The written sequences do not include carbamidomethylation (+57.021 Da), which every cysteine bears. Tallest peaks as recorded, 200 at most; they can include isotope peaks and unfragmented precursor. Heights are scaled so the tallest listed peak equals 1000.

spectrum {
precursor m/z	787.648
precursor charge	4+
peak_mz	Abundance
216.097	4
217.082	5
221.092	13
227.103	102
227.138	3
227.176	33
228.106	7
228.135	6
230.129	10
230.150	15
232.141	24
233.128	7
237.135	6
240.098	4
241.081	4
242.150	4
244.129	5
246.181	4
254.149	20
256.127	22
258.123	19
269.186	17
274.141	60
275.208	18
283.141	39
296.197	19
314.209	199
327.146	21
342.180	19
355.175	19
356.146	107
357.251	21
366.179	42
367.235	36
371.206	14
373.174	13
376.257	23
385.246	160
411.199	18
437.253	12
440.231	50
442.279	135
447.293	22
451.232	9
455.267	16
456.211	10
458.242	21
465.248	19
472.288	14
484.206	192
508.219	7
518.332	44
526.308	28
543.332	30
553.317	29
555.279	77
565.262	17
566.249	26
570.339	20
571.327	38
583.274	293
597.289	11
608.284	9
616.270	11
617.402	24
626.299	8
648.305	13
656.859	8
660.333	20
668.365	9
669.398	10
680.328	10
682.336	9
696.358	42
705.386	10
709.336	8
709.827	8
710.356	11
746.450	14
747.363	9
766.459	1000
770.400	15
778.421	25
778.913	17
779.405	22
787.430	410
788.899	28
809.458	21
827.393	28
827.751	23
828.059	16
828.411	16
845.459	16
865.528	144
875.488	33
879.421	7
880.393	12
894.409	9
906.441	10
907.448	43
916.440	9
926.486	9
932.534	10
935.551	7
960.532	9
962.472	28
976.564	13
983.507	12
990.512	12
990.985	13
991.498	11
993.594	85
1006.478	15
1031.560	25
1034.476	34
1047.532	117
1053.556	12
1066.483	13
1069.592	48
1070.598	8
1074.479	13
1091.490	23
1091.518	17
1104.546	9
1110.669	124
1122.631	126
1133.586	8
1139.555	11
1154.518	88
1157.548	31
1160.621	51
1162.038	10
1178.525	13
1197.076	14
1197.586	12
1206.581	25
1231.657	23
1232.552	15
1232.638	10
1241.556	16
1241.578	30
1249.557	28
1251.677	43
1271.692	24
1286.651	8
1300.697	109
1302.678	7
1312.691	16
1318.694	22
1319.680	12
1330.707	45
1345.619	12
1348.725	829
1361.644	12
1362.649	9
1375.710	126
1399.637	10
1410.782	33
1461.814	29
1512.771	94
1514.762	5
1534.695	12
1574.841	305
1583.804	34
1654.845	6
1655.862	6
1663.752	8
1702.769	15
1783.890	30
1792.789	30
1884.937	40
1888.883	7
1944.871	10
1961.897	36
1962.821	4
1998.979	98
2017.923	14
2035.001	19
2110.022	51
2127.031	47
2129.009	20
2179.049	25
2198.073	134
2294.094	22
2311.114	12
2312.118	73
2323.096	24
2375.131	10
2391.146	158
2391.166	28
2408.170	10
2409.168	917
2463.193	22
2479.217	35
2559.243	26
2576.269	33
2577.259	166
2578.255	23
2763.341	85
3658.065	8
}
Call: SIIAWPAPNAQNTEAAHGSALGDEEVAATKK - 99%
Formula: C136H215N39O47; Theoretical neutral mass: 3146.5633 Da; Share of listed intensity explained: 34%; Cleavages seen: 26 of 30; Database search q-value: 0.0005; Organism: Streptomyces rimosus; Neutral mass: 3146.563 Da; Order not shown by the fragments: S1-I3, P6-A7
Peak annotations: 216.097 -> int GSA, 242.150 -> int ALG, 244.129 -> int AAT, 275.208 -> y2, 283.141 -> int APN, 296.197 -> b3-18, 314.209 -> b3, 355.175 -> int AWP, 357.251 -> a4, 367.235 -> b4-18, 371.206 -> int IAW, 373.174 -> int TEAA, 376.257 -> y3, 385.246 -> b4, 411.199 -> int PNAQ, 440.231 -> y13^3, 447.293 -> y4, 451.232 -> int PAPNA, 518.332 -> y5, 543.332 -> a5, 553.317 -> b5-18, 571.327 -> b5, 617.402 -> y6, 746.450 -> y7, 875.488 -> y8, 906.441 -> b18-18^2, 990.512 -> y9, 990.985 -> y20-18^2, 1047.532 -> y10, 1160.621 -> y11, 1231.657 -> y12, 1318.694 -> y13, 1375.710 -> y14, 1512.771 -> y15, 1583.804 -> y16, 1654.845 -> y17, 1655.862 -> y17 M+1, 1783.890 -> y18, 1884.937 -> y19, 1998.979 -> y20, 2110.022 -> y21-17, 2127.031 -> y21, 2198.073 -> y22, 2294.094 -> y23-18, 2312.118 -> y23, 2391.146 -> y24-18, 2409.168 -> y24, 2463.193 -> y25-17, 2559.243 -> y26-18, 2577.259 -> y26, 2578.255 -> y26 M+1, 2763.341 -> y27

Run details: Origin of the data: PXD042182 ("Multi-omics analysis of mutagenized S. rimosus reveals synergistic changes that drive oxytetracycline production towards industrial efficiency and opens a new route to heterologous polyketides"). Organism(s): Streptomyces rimosus subsp. rimosus. Recorded for this sample: material: cells. Digestion protease: trypsin. Data acquired on Q Exactive HF. Charge deconvolution was applied to those fragments whose charge was readable.